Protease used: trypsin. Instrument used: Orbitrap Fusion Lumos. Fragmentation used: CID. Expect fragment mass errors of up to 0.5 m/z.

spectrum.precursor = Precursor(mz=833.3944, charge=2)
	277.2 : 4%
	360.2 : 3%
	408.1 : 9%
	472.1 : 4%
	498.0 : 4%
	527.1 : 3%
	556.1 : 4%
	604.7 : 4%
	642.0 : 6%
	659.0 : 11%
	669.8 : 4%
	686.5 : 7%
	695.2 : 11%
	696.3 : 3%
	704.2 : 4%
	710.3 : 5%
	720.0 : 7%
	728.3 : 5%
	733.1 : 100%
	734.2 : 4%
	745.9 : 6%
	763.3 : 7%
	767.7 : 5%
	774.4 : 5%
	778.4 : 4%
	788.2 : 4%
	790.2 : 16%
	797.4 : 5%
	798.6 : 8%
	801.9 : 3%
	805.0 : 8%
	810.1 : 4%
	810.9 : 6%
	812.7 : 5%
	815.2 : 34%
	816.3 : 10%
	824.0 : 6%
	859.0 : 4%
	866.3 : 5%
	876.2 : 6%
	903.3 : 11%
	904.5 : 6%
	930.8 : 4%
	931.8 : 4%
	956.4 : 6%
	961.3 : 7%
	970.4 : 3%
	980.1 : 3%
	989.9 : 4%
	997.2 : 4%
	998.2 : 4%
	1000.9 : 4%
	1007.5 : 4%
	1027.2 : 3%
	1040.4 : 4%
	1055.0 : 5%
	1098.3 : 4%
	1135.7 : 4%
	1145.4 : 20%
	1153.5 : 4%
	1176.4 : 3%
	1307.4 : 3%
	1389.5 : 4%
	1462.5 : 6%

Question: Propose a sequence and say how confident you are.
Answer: FEMINQIMC[+125.0477]LNGK, very strong, 99%

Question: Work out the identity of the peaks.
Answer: b3 at 408.1, y11++ at 695.2, b6 at 763.3, y6 at 790.2, b7 at 876.2, y7 at 903.3, y7 isotope at 904.5, y9 at 1145.4, y11 at 1389.5, b11 at 1462.5

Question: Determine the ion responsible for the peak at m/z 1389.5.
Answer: mz=1389.5; ion=y11; description=the last 11 residues (MINQIMCLNGK), charge 1+